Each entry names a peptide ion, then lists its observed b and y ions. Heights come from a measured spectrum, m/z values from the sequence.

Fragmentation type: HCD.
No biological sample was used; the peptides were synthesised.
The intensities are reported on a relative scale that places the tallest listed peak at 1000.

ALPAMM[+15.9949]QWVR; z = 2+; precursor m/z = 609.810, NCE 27
* 175.119 -> 33 y1
* 185.128 -> 37 b2
* 274.187 -> 12 y2
* 282.181 -> 5 b3
* 433.704 -> 12 y6++
* 460.267 -> 10 y3
* 517.749 -> 1000 y8++
* 574.291 -> 14 y9++
* 588.325 -> 15 y4
* 735.361 -> 26 y5
* 866.401 -> 56 y6
* 937.438 -> 43 y7
* 1034.491 -> 114 y8

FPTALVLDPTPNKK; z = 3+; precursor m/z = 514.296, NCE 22
* 147.113 -> 19 y1
* 243.655 -> 16 y4++
* 245.128 -> 127 b2
* 342.706 -> 1000 y6++
* 346.176 -> 21 b3
* 400.219 -> 73 y7++
* 417.213 -> 15 b4
* 456.761 -> 61 y8++
* 486.303 -> 212 y4
* 506.295 -> 56 y9++
* 530.297 -> 78 b5
* 562.837 -> 84 y10++
* 587.351 -> 33 y5
* 598.356 -> 114 y11++
* 629.366 -> 219 b6
* 648.880 -> 505 y12++
* 684.404 -> 256 y6
* 697.406 -> 369 y13++
* 742.450 -> 63 b7
* 799.431 -> 73 y7
* 857.477 -> 369 b8
* 912.515 -> 27 y8
* 1011.583 -> 10 y9

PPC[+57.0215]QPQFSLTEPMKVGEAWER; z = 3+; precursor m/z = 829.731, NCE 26
* 175.119 -> 145 y1
* 195.113 -> 28 b2
* 483.202 -> 234 b4
* 487.756 -> 127 y8++
* 561.278 -> 159 y4
* 601.803 -> 1000 y10++
* 666.324 -> 48 y11++
* 690.321 -> 56 y5
* 708.313 -> 155 b6
* 716.848 -> 143 y12++
* 747.342 -> 472 y6
* 816.906 -> 75 y14++
* 821.392 -> 220 b14++
* 846.410 -> 507 y7
* 855.382 -> 195 b7
* 870.926 -> 346 b15++
* 942.414 -> 130 b8
* 974.505 -> 190 y8
* 1002.996 -> 408 y17++
* 1055.498 -> 161 b9
* 1147.041 -> 62 y19++
* 1156.546 -> 60 b10
* 1202.599 -> 570 y10
* 1285.588 -> 484 b11
* 1432.689 -> 68 y12